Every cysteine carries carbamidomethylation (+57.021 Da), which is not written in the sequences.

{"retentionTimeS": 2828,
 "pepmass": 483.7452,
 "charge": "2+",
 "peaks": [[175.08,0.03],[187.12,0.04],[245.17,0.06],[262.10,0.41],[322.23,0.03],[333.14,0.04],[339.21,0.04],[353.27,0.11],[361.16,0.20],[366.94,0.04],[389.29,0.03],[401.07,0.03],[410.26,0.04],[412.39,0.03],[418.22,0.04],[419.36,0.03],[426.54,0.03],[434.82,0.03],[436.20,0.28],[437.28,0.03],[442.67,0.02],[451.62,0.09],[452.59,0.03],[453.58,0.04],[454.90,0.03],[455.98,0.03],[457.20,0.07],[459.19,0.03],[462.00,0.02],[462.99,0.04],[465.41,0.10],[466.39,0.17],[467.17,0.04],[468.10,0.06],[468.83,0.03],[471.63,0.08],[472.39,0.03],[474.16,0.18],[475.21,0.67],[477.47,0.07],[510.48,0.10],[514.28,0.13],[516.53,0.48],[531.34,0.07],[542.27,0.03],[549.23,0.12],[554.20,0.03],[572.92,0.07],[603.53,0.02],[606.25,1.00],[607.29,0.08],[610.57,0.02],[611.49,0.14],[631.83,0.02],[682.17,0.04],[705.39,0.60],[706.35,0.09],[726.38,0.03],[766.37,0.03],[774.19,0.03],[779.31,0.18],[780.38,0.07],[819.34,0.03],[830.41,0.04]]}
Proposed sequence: FNVGLNM(ox)R
Reliability: near certain
Chemical formula: C41H67N13O12S; Theoretical neutral mass: 965.4753 Da; Bonds covered: 7 of 7; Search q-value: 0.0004; Order not shown by the fragments: none
Fragment assignments: 175.08: y1, 245.17: b2-NH3, 262.10: b2, 322.23: y2, 333.14: a3, 353.27: y6^2, 361.16: b3, 436.20: y3, 437.28: y3 iso1, 475.21: precursor-H2O^2, 514.28: b5-NH3, 549.23: y4, 606.25: y5, 607.29: y5 iso1, 705.39: y6, 706.35: y6 iso1, 819.34: y7

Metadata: Species listed for the study: Mus musculus and Rattus norvegicus. Recorded for this sample: material: brain plasma membrane-enriched fraction; extract: solubilised in ComplexioLyte CL-91. enzyme=trypsin. Fragment m/z values are accurate only to about 0.5.